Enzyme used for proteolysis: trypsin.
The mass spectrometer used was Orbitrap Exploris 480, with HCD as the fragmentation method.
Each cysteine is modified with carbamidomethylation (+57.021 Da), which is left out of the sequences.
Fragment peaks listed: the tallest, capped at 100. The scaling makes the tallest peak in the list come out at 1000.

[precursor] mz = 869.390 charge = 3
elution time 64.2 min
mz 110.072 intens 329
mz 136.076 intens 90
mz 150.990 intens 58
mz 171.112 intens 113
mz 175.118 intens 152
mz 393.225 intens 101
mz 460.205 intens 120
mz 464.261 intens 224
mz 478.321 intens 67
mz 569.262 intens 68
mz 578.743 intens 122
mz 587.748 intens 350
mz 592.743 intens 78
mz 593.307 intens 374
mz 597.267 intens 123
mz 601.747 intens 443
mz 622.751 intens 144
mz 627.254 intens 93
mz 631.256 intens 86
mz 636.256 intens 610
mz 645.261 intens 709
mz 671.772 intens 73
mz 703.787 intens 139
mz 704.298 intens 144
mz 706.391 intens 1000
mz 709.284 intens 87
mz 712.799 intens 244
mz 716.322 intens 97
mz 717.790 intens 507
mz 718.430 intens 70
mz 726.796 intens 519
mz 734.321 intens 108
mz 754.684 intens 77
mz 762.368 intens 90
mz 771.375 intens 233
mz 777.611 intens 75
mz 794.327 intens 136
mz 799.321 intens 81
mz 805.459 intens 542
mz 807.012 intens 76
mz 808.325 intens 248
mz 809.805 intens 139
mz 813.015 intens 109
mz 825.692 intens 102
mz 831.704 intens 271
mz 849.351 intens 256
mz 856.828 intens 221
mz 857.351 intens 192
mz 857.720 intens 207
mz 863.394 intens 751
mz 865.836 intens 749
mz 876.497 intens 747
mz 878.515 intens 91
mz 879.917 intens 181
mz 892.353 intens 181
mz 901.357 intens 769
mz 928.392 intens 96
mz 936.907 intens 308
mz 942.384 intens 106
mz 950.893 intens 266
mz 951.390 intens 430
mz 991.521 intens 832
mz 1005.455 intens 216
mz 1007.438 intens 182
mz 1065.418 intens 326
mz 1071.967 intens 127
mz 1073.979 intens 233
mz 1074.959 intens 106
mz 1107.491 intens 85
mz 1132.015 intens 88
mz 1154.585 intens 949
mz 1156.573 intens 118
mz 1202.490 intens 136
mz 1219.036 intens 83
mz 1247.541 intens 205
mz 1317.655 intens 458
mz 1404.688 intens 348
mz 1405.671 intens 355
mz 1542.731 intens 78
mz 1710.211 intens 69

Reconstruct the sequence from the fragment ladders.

The precursor is at m/z 869.390, its charge is 3+, and its neutral mass is 2605.148 Da.

The y-ion series, read from the C-terminus, with a start of 19.018 (water plus a proton):
y1 175.118: +156.100 = R
y3 393.225: +218.107 = possibly A + F (order not shown)
y4 464.261: +71.036 = A
y5 593.307: +129.046 = E
y6 706.391: +113.084 = L/I
y7 805.459: +99.068 = V
y8 876.497: +71.038 = A
y9 991.521: +115.024 = D
y10 1154.585: +163.064 = Y
y11 1317.655: +163.070 = Y
y12 1404.688: +87.033 = S
The whole peptide (MH+) lies 1201.47 above the last y ion, matching a gap of unknown composition

b series, read from the N-terminus, starting from a proton (1.007):
b2 171.112: +170.105 = possibly A + V, or G + L/I (order not shown)
b? 460.205: +289.093 = possibly C(+57.02) + E (order not shown)
b? 597.267: +137.062 = H
b? 734.321: +137.054 = H
b? 849.351: +115.030 = D
b? 1065.418: +216.067 = possibly D + T, or E + S (order not shown)
b? 1202.490: +137.072 = H

Partial sequence: <170.105><289.093>HHD<216.067>HSYYDAVLEA<218.107>R. L = Leu or Ile.

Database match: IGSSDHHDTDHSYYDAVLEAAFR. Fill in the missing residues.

170.105 = IG (calculated 170.106)
289.093 = SSD (calculated 289.091)
216.067 = TD (calculated 216.075)
218.107 = AF (calculated 218.106)
The whole peptide comes to 2605.147 Da, against 2605.148 measured.

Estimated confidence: confident, 99%
What each peak is:
m/z 175.118: y1
m/z 393.225: y3
m/z 464.261: y4
m/z 593.307: y5
m/z 706.391: y6
m/z 805.459: y7
m/z 876.497: y8
m/z 991.521: y9
m/z 1154.585: y10
m/z 1317.655: y11
m/z 1404.688: y12
m/z 771.375: y13^2
m/z 1005.455: y17^2
m/z 1073.979: y18^2
m/z 171.112: b2
m/z 460.205: b5
m/z 597.267: b6
m/z 734.321: b7
m/z 849.351: b8
m/z 1065.418: b10
m/z 1202.490: b11
m/z 601.747: b11^2
m/z 645.261: b12^2
m/z 726.796: b13^2
m/z 808.325: b14^2
m/z 865.836: b15^2
m/z 901.357: b16^2
m/z 950.893: b17^2
m/z 1007.438: b18^2
m/z 1071.967: b19^2
m/z 1107.491: b20^2
m/z 762.368: y13-H2O^2
m/z 716.322: b7-H2O
m/z 592.743: b11-H2O^2
m/z 636.256: b12-H2O^2
m/z 717.790: b13-H2O^2
m/z 799.321: b14-H2O^2
m/z 856.828: b15-H2O^2
m/z 892.353: b16-H2O^2
m/z 863.394: precursor-H2O^3
m/z 110.072: imm(H)
m/z 136.076: imm(Y)
m/z 951.390: b17^2 isotope